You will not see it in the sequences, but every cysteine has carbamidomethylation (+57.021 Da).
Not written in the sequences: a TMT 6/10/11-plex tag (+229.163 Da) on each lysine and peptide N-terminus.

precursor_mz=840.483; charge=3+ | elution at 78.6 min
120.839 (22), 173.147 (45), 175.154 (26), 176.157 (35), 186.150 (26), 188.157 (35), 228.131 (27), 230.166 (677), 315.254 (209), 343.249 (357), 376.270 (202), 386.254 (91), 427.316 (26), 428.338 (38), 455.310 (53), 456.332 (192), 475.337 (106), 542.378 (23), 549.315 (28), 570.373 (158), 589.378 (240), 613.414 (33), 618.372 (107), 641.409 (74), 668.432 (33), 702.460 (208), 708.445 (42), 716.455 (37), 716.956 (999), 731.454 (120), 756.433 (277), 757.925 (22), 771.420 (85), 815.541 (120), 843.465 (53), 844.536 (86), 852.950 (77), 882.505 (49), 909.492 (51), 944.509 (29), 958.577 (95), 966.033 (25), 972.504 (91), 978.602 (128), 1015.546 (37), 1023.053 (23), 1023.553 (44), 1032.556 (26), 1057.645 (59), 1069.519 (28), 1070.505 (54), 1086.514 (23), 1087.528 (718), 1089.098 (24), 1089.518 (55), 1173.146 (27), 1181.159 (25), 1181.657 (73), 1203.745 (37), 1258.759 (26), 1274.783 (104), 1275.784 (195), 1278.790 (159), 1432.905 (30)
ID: IINADSEDPKYIINVK (0.99)
Modified residues: only the fixed ones
Formula: C106[13C]12H194N23[15N]3O33
Matched intensity: 84%
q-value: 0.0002
Organism: Mus musculus
Observed mass: 2518.427 Da
Ions assigned:
ion	m/z
internal-IN	228.13
tag ion	230.17
a(1)+	315.25
b(1)+	343.25
y(1)+	376.27
internal-PK-CO	427.32
a(2)+	428.34
internal-PK	455.31
b(2)+	456.33
y(2)+	475.34
a(3)+	542.38
b(3)+	570.37
y(3)+	589.38
a(4)+	613.41
internal-PKY	618.37
b(4)+	641.41
y(7)++	668.43
y(4)+	702.46
y(8)-NH3++	708.45
y(8)++	716.96
internal-PKYI	731.45
b(5)+	756.43
b(10)++	771.42
y(5)+	815.54
b(6)+	843.47
internal-PKYII	844.54
b(11)++	852.95
y(11)++	882.51
b(12)++	909.49
a(7)+	944.51
internal-PKYIIN	958.58
b(13)++	966.03
b(7)+	972.50
y(6)+	978.60
b(14)++	1023.05
y(14)-H2O++	1023.55
y(14)++	1032.56
b(8)-H2O+	1069.52
b(8)-NH3+	1070.51
b(8)+	1087.53
y(15)++	1089.10
y(8)+	1432.91

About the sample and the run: Taxonomy: Mus musculus. Sample details: run type: fraction series; material: striatum; mixed conditions: vehicle + L-dopa and sitagliptin + L-dopa; fraction: fraction 11. The peptides result from digestion with trypsin. For these measurements the instrument was Orbitrap Exploris 240 and fragmentation was done by HCD.